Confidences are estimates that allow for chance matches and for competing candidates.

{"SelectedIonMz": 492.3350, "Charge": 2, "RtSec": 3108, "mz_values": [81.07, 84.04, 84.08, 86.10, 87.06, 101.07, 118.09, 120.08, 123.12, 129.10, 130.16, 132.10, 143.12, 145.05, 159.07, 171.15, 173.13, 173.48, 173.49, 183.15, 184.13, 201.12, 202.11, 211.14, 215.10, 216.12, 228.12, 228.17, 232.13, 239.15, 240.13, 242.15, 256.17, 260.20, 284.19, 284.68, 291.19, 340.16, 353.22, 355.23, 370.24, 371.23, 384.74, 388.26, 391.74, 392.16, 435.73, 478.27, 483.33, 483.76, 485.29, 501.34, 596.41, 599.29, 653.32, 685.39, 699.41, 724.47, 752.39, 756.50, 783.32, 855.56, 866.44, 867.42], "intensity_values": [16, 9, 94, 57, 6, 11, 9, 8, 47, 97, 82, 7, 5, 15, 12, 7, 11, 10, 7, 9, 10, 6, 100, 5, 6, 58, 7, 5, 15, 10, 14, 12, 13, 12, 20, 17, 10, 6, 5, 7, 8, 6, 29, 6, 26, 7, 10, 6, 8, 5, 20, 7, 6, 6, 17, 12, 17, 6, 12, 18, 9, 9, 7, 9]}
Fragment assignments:
y1 132.10
y2 260.20
y3 388.26
y4 501.34
y7 756.50
y8 855.56
b2 228.17
b4 370.24
b5 483.33
b6 596.41
b7 724.47
y3-NH3 371.23
b2-NH3 211.14
b4-NH3 353.22
immonium Q-NH3 84.04
immonium K-NH3 84.08
immonium L/I 86.10
immonium Q 101.07
Proposed sequence: KVAALIQKL, highly likely, 90%
Error: +1.6 ppm; Share of listed intensity explained: 25%; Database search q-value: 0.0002; Protein match: Bleomycin hydrolase (BLMH, Q13867); Taxon: Homo sapiens; Residues whose order the peaks leave open: none

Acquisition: The sample is from Homo sapiens. Experimental condition: run type: fraction series; strain: SK-N-MC expressing HLA-A*02:01; material: cells; health: Ewing sarcoma; treatment: interferon gamma; dose: 100 IU/mL; time: 24 h; extract: HLA class I peptides (bb7.2 immunoprecipitation); fraction: 2. Which protease was used? None; the peptides were measured undigested. These are HCD spectra acquired on Orbitrap Fusion.